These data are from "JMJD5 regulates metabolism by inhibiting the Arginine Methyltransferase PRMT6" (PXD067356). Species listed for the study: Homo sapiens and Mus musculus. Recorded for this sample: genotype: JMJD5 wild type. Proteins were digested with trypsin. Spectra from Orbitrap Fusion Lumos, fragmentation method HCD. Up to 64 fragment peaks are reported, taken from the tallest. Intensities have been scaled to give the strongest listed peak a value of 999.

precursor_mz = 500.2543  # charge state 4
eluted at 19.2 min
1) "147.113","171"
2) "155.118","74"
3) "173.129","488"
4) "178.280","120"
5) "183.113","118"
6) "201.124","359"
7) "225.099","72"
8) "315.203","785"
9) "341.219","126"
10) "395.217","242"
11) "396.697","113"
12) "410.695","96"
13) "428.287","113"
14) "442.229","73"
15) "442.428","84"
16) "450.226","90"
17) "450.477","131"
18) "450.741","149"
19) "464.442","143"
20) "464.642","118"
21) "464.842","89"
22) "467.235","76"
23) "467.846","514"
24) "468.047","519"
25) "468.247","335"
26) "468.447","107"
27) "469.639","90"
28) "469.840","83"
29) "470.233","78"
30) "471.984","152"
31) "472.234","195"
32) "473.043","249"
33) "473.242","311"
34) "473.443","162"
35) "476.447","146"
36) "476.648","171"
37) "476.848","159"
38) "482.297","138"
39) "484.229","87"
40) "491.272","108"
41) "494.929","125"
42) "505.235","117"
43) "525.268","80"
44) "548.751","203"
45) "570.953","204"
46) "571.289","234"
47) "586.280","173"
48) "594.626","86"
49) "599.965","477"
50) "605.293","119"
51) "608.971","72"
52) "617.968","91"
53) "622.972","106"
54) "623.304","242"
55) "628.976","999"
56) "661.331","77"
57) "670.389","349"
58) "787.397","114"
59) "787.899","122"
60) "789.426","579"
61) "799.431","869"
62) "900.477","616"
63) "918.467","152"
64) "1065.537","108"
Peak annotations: 147.113: y1 | 173.129: a2 | 183.113: b2-H2O | 201.124: b2 | 395.217: y6²⁺ | 450.226: y14⁴⁺ | 450.477: y14⁴⁺ M+1 | 467.235: b8²⁺ | 471.984: y15⁴⁺ | 472.234: y15⁴⁺ M+1 | 525.268: y12³⁺ | 570.953: y13³⁺ | 571.289: y13³⁺ M+1 | 599.965: y14³⁺ | 605.293: b10²⁺ | 617.968: b15³⁺ | 628.976: y15³⁺ | 787.397: y12²⁺ | 787.899: y12²⁺ M+1 | 789.426: y6 | 918.467: y7 | 1065.537: y8
Possible identities:
  LSSHQRSHFEPERPYK, probability 99%
Modified residues: none
Chemical formula: C88H132N28O26
Theoretical neutral mass: 1996.9868 Da
Mass error: +0.7 ppm
Matched intensity: 39%
Bonds covered: 8 of 15
Protein: Zinc finger protein ZXDC (ZXDC, Q2QGD7)
Residues: 283-298
Taxon: Homo sapiens
Observed mass: 1996.988 Da
Order taken from the database: Q5-H8, P11-Y15